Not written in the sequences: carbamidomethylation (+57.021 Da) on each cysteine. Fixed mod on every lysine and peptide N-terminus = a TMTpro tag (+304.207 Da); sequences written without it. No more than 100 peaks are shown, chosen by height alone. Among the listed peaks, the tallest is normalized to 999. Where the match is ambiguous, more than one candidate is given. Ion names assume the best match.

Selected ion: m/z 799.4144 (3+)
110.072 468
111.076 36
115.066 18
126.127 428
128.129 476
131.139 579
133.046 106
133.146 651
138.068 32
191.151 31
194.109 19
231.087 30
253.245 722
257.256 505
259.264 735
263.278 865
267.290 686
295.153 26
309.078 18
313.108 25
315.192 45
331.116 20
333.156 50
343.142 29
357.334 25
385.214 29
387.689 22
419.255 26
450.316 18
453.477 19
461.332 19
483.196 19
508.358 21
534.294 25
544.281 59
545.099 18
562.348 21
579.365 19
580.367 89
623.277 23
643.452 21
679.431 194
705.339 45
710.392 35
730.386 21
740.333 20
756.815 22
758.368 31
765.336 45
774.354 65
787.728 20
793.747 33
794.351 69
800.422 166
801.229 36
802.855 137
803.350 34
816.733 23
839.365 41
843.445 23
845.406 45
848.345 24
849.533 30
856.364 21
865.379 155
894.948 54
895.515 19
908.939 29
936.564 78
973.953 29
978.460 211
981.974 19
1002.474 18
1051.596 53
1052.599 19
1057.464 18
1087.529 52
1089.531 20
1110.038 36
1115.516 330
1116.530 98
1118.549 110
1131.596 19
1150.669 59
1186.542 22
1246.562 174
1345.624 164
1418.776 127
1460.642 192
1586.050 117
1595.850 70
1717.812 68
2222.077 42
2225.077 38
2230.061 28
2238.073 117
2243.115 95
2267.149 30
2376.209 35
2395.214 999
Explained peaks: y2 = 580.367 | y3 = 679.431 | y5 = 849.533 | y6 = 936.564 | y7 = 1051.596 | y8 = 1150.669 | y10 = 1418.776 | b1 = 419.255 | b2 = 534.294 | b4 = 705.339 | b5 = 865.379 | b6 = 978.460 | b7 = 1115.516 | b8 = 1246.562 | b9 = 1345.624 | b10 = 1460.642 | b11^2 = 774.354 | b12^2 = 802.855 | b13 = 1717.812 | b14^2 = 908.939 | y2-H2O = 562.348 | y13-NH3^2 = 894.948 | b5-NH3 = 848.345 | b11-H2O^2 = 765.336 | b12-NH3^2 = 794.351 | a7 = 1087.529 | parent-NH3^3 = 793.747 | imm H = 110.072 | reporter = 126.127 | reporter = 128.129 | reporter = 131.139 | reporter = 133.146 | imm H+i = 111.076 | b12^2+i = 803.350 | y7+i = 1052.599
Best hit: NDGNCIHMVDSGIVEK (prob. 0.99)
PTMs: only the fixed ones; Molecular formula: C88[13C]14H168N24[15N]4O33S2; Mass error: +3.9 ppm; Share of listed intensity explained: 44%; Bond coverage: 13 of 15; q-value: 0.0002; Order taken from the database: G3-N4, E15-K16

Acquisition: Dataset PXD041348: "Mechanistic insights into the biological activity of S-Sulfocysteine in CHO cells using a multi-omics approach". The sample under study is from Cricetulus griseus. Experimental condition: run type: fraction series; strain: CHO-K1 GS; material: cells; extract: tryptic peptides, high pH reversed-phase fraction; fraction: fraction 2. Cleavage enzyme: trypsin. Instrument | timsTOF Pro.